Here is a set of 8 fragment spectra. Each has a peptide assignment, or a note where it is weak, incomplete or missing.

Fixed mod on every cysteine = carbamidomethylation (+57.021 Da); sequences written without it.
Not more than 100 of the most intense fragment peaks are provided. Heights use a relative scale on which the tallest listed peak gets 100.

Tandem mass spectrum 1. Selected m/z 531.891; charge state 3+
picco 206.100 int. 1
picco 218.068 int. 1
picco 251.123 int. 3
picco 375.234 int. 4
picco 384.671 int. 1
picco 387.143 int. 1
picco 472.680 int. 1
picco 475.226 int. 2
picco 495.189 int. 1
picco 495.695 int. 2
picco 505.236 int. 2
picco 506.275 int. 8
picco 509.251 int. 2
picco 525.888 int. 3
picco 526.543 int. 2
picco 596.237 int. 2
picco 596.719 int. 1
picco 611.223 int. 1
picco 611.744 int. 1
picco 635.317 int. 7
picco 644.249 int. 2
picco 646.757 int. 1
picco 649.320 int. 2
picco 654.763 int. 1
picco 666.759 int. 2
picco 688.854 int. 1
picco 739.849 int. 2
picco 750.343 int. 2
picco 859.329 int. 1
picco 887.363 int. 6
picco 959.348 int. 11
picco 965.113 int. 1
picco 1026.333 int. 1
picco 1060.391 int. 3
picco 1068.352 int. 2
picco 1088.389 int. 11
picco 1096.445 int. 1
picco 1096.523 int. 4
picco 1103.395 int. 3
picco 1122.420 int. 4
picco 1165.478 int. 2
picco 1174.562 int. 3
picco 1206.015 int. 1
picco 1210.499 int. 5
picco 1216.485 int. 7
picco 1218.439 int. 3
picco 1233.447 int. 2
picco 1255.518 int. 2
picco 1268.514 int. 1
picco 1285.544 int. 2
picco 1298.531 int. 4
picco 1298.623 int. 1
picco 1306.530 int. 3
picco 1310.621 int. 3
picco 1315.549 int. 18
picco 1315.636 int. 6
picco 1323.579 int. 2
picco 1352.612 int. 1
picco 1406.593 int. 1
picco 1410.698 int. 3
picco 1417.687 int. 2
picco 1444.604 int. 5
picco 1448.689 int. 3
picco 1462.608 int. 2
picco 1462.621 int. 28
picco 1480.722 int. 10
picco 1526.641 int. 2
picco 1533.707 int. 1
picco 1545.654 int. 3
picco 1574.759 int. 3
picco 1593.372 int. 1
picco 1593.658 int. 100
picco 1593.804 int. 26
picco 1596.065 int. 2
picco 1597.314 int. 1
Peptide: MFVLDEADEMLSR and a calcium ion in place of two protons (+37.947 Da), position not fixed by the fragments
How sure: fairly high, 90%
Ions assigned:
a2+ 251.123
y3+ 375.234
y4+ 506.275
precursor-H2O+++ 525.888
y5+ 635.317
y6+ 750.343
b8+ 959.348
a9+ 1060.391
b9+ 1088.389
y9+ 1103.395
y10+ 1216.485
y11-NH3+ 1298.531
y11+ 1315.549
y12-H2O+ 1444.604
y12+ 1462.621
precursor+ 1593.658

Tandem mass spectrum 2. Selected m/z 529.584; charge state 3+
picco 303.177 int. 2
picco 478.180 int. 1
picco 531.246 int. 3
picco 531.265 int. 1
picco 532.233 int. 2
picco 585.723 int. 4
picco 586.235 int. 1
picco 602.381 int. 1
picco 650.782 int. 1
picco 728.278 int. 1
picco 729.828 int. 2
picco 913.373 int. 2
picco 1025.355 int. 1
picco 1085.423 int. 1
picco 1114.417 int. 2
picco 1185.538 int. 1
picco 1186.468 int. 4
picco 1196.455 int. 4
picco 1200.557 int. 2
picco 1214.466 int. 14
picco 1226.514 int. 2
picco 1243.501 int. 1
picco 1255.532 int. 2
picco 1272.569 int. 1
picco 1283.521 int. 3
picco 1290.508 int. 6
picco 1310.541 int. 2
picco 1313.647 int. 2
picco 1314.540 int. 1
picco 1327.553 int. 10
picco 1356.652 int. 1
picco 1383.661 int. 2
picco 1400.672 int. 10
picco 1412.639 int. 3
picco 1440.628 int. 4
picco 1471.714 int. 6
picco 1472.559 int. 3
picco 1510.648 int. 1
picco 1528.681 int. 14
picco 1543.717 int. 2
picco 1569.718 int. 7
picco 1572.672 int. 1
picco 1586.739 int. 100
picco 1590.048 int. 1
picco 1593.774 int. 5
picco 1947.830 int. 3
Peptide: DASLMVTNDGATILK with a calcium ion in place of two protons (+37.947 Da) (unlocalised)
How sure: fairly high, 90%
Ions assigned:
y6+ 602.381
b10-NH3+ 1025.355
a12+ 1186.468
b12-H2O+ 1196.455
y11+ 1200.557
b12+ 1214.466
b13-NH3+ 1310.541
y12+ 1313.647
b13+ 1327.553
y13-NH3+ 1383.661
y13+ 1400.672
a14+ 1412.639
b14+ 1440.628
y14+ 1471.714
precursor+ 1586.739

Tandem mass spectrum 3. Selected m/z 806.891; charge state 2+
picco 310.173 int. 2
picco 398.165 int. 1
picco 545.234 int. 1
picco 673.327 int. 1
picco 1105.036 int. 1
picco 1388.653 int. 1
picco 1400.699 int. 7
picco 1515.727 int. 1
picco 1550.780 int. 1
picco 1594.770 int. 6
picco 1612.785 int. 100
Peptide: PDGQFKDISLSDYK
How sure: fairly high, 90%
Ions assigned:
y2+ 310.173
b4+ 398.165
b5+ 545.234
b6+ 673.327
y12+ 1400.699
y13+ 1515.727
precursor+ 1612.785

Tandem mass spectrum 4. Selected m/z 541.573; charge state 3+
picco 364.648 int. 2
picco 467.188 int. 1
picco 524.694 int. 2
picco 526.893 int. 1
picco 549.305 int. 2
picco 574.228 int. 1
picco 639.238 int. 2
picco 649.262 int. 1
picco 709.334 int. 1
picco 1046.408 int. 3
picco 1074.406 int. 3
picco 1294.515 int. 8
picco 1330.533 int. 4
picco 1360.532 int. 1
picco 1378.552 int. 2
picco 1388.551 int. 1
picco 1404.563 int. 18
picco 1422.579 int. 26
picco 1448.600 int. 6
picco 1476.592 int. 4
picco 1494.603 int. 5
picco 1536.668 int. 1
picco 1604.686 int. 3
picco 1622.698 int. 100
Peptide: SIQFVDWCPTGFK + a potassium ion in place of a proton (+37.956 Da) (site open)
How sure: fairly high, 90%
Ions assigned:
y8++ 524.694
y5+ 549.305
y9++ 574.228
y6+ 709.334
a8+ 1046.408
b8+ 1074.406
y10+ 1294.515
y11-H2O+ 1404.563
y11+ 1422.579
a12+ 1448.600
b12+ 1476.592
precursor+ 1622.698

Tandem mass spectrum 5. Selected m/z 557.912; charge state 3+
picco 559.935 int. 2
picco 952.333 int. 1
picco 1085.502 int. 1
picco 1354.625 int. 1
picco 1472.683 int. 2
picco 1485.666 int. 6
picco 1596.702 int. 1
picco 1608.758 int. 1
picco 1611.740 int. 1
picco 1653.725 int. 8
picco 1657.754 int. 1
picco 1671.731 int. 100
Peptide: GEMMDLQHGSLFLR and a calcium ion in place of two protons (+37.947 Da), position not fixed by the fragments
How sure: low, 40%
Ions assigned:
y11+ 1354.625
y12+ 1485.666
y13-H2O+ 1596.702
precursor+ 1671.731

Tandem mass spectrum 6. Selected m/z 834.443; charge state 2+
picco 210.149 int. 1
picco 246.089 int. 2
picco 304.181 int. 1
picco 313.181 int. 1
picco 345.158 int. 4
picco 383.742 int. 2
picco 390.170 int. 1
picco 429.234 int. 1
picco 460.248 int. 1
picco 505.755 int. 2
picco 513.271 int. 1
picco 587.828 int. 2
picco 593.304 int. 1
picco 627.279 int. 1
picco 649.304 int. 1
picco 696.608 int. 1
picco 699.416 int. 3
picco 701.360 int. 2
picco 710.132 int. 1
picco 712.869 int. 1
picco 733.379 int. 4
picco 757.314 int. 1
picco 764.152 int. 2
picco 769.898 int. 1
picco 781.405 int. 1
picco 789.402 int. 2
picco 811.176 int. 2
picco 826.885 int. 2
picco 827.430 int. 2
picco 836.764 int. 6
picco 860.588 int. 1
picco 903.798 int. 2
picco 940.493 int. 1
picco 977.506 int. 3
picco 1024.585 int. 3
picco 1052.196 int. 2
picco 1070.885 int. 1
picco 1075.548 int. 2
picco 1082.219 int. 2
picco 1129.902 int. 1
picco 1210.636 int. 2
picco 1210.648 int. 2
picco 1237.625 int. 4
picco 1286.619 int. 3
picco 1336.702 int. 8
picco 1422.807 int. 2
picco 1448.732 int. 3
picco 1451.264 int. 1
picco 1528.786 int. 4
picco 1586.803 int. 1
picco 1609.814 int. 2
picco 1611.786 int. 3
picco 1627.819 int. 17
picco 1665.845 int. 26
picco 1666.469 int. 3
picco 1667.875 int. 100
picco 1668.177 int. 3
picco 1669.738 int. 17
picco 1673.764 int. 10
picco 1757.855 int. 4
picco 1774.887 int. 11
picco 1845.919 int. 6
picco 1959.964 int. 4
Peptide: MNVIGEPIDERGPIK
How sure: low, 55%
Ions assigned:
b2+ 246.089
b3+ 345.158
b6-NH3+ 627.279
y6+ 699.416
y9+ 1024.585
y11+ 1210.648
y13+ 1422.807
precursor+ 1667.875

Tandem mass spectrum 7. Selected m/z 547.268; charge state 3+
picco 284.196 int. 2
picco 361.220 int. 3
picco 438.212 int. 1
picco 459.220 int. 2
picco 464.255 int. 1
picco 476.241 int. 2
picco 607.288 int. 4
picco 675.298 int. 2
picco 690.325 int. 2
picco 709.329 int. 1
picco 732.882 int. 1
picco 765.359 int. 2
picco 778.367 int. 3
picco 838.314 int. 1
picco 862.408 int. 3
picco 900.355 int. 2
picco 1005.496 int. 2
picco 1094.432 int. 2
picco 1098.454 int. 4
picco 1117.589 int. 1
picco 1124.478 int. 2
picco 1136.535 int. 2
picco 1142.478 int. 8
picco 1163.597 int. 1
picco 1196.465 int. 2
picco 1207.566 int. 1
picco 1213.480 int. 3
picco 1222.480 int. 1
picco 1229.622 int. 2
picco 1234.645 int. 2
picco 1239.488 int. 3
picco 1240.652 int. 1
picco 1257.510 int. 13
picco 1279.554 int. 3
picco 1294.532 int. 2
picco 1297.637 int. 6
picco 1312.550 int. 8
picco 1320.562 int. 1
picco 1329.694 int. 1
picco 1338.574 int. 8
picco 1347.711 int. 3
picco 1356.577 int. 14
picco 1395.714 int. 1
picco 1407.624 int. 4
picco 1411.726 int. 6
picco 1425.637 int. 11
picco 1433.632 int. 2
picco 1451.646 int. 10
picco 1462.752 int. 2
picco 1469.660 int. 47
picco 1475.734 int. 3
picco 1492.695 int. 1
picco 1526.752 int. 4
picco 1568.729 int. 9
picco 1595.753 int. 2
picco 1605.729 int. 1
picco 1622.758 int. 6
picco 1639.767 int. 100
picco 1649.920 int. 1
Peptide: AVLVDLEPGTMDSVR with a potassium ion in place of a proton (+37.956 Da); the site is not settled
How sure: fairly high, 90%
Ions assigned:
b3+ 284.196
y3+ 361.220
y4-NH3+ 459.220
y4+ 476.241
y5+ 607.288
y6-H2O+ 690.325
y7+ 765.359
b7+ 778.367
y8+ 862.408
y10-H2O+ 1124.478
y10+ 1142.478
y11-H2O+ 1239.488
y11+ 1257.510
b12+ 1279.554
y12-H2O+ 1338.574
y12+ 1356.577
y13-H2O+ 1451.646
y13+ 1469.660
y14+ 1568.729
precursor+ 1639.767

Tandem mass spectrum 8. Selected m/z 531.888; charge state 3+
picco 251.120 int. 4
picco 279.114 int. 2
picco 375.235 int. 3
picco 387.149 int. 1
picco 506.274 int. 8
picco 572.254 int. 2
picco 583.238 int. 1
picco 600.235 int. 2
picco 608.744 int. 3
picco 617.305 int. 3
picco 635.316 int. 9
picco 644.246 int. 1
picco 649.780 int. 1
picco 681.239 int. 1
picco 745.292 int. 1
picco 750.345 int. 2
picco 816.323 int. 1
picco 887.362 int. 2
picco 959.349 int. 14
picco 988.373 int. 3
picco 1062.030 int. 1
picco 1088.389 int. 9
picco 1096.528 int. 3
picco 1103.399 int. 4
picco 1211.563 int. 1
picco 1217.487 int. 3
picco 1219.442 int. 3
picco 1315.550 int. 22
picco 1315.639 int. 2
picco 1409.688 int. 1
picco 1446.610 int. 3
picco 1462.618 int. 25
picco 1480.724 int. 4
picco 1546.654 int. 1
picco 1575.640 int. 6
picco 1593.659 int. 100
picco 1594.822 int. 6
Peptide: MFVLDEADEMLSR and a calcium ion in place of two protons (+37.947 Da), position not fixed by the fragments
How sure: fairly high, 90%
Ions assigned:
a2+ 251.120
b2+ 279.114
y3+ 375.235
y4+ 506.274
y10-NH3++ 600.235
y10++ 608.744
y5-H2O+ 617.305
y5+ 635.316
y6+ 750.345
b8+ 959.349
y8+ 988.373
b9+ 1088.389
y9+ 1103.399
b10+ 1219.442
y11+ 1315.550
y12+ 1462.618
precursor+ 1593.659

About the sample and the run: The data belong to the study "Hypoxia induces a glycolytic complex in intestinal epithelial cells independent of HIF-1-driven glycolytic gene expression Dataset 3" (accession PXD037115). The sample under study is from Homo sapiens. Cleaved with trypsin. The data come from Q Exactive. Peaks come from MaxQuant's processed lists, in which most multiply charged fragments are given as 1+.